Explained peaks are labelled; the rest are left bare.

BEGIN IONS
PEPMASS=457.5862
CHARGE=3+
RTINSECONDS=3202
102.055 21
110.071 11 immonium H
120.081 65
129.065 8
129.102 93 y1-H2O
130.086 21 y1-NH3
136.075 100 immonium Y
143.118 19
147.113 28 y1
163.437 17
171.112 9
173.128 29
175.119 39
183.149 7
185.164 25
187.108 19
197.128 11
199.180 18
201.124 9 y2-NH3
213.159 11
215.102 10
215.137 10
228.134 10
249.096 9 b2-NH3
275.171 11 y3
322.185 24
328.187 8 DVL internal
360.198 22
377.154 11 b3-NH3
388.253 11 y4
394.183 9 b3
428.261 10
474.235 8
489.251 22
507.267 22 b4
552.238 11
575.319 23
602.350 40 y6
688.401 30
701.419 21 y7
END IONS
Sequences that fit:
#1 QHQLYVDVLGAK [99%]
Mods: none
Formula: C62H99N17O18
Theoretical neutral mass: 1369.7354 Da
Precursor mass error: +1.0 ppm
Matched intensity: 46%
Bond coverage: 7 of 11
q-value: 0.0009
From protein: Dimethylarginine dimethylaminohydrolase 1 (DDAH1, A0A4X1UAI2)
Taxon: Sus scrofa

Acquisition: The sample analysed here came from Sus scrofa domesticus. Conditions of this sample: strain: primary endometrial cells; material: extracellular vesicles from cell culture medium; medium: DMEM without fetal bovine serum. Digested with trypsin. For these measurements the instrument was Q Exactive.